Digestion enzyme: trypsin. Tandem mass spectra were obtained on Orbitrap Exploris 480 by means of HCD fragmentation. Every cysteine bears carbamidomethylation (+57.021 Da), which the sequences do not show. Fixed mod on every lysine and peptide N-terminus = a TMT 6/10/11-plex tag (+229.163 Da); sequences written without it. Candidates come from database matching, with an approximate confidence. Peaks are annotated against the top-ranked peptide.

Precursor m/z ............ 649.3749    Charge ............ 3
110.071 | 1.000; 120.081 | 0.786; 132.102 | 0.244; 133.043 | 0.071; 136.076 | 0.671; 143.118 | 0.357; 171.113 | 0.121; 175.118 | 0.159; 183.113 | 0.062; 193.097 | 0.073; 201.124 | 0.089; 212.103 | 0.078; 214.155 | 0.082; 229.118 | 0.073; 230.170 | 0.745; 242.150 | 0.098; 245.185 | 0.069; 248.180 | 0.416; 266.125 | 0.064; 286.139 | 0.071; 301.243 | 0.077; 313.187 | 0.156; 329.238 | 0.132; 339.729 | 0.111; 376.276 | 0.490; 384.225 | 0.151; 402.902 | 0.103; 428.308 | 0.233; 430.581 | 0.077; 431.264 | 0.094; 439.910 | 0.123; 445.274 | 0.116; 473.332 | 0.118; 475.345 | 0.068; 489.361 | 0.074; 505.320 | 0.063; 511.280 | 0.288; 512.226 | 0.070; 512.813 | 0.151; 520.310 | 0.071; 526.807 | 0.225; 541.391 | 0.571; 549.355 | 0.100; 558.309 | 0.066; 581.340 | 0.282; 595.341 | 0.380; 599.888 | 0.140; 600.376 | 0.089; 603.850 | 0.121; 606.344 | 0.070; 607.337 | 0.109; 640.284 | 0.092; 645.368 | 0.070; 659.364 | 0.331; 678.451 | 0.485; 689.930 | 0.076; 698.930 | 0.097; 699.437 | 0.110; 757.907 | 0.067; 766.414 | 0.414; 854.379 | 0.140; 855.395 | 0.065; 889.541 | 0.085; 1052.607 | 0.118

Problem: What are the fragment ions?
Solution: 132.102 y(1) | 245.185 y(2) | 329.238 b(1) | 428.308 b(2) | 541.391 b(3) | 678.451 b(4) | 339.729 b(4)(2+) | 889.541 b(6) | 445.274 b(6)(2+) | 1052.607 b(7) | 526.807 b(7)(2+) | 595.341 b(8)(2+) | 659.364 b(9)(2+) | 766.414 b(11)(2+) | 757.907 b(11)-NH3(2+) | 301.243 a(1) | 143.118 int(IG-CO) | 171.113 int(IG) | 201.124 int(DI-CO) | 212.103 int(PN) | 229.118 int(DI) | 266.125 int(HQ) | 286.139 int(DIG) | 512.226 int(HPNY) | 640.284 int(PNYHQ) | 110.071 imm(H) | 136.076 imm(Y) | 230.170 intact tag

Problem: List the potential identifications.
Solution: VVLHPNYHQVDIGLI [near certain]